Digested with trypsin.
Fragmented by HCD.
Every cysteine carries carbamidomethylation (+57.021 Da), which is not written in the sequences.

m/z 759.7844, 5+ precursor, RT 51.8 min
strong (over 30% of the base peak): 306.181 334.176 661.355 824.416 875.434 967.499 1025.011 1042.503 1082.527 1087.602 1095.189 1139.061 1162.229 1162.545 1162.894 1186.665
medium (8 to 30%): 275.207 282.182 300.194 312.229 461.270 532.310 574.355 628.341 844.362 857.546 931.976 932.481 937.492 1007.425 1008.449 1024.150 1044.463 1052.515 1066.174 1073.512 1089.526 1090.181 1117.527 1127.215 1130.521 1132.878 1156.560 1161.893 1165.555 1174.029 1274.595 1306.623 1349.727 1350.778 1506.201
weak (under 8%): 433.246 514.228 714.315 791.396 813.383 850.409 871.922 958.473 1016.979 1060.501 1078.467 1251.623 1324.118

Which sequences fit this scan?
VLVSLSAGGRDEGNYLDDALVRQDAQDLYEAGEKK
Probability: 0.99
Also possible: none close

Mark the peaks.
y19++ (1082.527), y30+++ (1095.189), y7 (824.416), y32+++ iso1 (1162.229), y18++ (1025.011), y6 (661.355), y17++ (967.499), y28+++ (1042.503), y15++ (875.434), y20++ (1139.061), y5 (532.310), y29+++ (1066.174), y2 (275.207), y8 (937.492), y16++ iso1 (932.481), y9 (1052.515), y4 (461.270), y32+++ (1161.893), y31+++ (1132.878), y19-H2O++ (1073.512), b3 (312.229), y16++ (931.976), y26++ (1506.201), y11 (1251.623), b19-NH3++ (958.473)